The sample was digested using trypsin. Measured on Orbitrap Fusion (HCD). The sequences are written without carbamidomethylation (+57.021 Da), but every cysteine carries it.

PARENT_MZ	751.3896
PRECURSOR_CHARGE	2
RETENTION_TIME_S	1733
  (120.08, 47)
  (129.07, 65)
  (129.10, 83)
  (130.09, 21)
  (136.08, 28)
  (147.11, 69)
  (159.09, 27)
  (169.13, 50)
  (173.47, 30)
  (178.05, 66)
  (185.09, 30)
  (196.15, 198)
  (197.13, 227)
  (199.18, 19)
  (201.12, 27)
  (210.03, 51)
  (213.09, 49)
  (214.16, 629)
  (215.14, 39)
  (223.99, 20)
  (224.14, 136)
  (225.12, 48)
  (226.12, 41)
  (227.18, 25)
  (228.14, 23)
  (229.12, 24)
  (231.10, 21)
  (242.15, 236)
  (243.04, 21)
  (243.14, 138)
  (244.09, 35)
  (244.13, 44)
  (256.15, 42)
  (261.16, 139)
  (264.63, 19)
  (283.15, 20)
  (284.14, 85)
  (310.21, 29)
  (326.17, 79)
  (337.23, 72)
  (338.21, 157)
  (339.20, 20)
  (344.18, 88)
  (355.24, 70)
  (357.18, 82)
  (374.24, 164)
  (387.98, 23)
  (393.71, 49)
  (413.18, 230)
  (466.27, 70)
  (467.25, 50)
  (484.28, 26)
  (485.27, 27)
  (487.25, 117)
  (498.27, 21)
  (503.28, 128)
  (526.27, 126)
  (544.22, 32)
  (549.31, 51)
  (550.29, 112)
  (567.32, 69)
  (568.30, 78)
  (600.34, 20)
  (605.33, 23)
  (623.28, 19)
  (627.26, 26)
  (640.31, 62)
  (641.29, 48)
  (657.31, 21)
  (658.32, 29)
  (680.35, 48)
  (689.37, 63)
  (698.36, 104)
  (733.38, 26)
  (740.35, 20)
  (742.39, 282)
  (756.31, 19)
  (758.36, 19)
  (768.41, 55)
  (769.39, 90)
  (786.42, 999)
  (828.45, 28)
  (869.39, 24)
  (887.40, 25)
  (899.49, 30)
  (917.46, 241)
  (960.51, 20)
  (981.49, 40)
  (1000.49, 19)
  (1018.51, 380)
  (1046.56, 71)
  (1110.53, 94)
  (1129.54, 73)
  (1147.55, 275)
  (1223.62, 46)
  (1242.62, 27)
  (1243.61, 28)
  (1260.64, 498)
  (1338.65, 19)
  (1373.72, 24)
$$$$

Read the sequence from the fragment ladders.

The precursor ion at m/z 751.3896 carries charge 2+, so its neutral mass is 1500.765 Da.

y series, C-terminal end first, starting from the mass of water plus a proton (19.018):
y1 147.11: +128.09 = K
y2 261.16: +114.05 = N
y3 374.24: +113.08 = L/I
y4 503.28: +129.04 = E
y5 689.37: +186.09 = W
y6 786.42: +97.05 = P
y7 917.46: +131.04 = M
y8 1018.51: +101.05 = T
y9 1147.55: +129.04 = E
y10 1260.64: +113.09 = L/I
y11 1373.72: +113.08 = L/I
Mass difference, last y ion to MH+: 128.05 = Q

Start at 1.007 (a proton) and follow the b series from the N-terminus:
b2 242.15: +241.14 = a gap that fits L/I + Q (order open)
b3 355.24: +113.09 = L/I
b4 484.28: +129.04 = E

The peptide QILETMPWELNK is the match, with a theoretical mass of 1500.765 Da. These steps cannot tell L from I.

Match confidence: secure
Assigned peaks: y1 (147.11), y2 (261.16), y3 (374.24), y4 (503.28), y5 (689.37), y6 (786.42), y6^2 (393.71), y7 (917.46), y8 (1018.51), y9 (1147.55), y10 (1260.64), y11 (1373.72), b2 (242.15), b3 (355.24), b4 (484.28), y1-H2O (129.10), y1-NH3 (130.09), y2-NH3 (244.13), y4-H2O (485.27), y6-H2O (768.41), y6-NH3 (769.39), y8-H2O (1000.49), y9-H2O (1129.54), y10-H2O (1242.62), y10-NH3 (1243.61), b2-H2O (224.14), b2-NH3 (225.12), b3-H2O (337.23), b3-NH3 (338.21), b4-H2O (466.27), b4-NH3 (467.25), b5-H2O (567.32), b5-NH3 (568.30), b6-H2O (698.36), b8-H2O (981.49), b9-H2O (1110.53), b10-H2O (1223.62), b11-NH3 (1338.65), a2 (214.16), prec-H2O^2 (742.39), internal IL-CO (199.18), internal ET-H2O (213.09), internal LE-CO (215.14), internal IL (227.18), internal LN (228.14), internal ET (231.10), internal LE (243.14), internal PW-CO (256.15), internal PW (284.14), internal LET-H2O (326.17), internal LET (344.18), internal ELN (357.18), internal PWE (413.18), internal PWEL (526.27), internal MPWE (544.22), internal PWELN (640.31), Imm-W (159.09)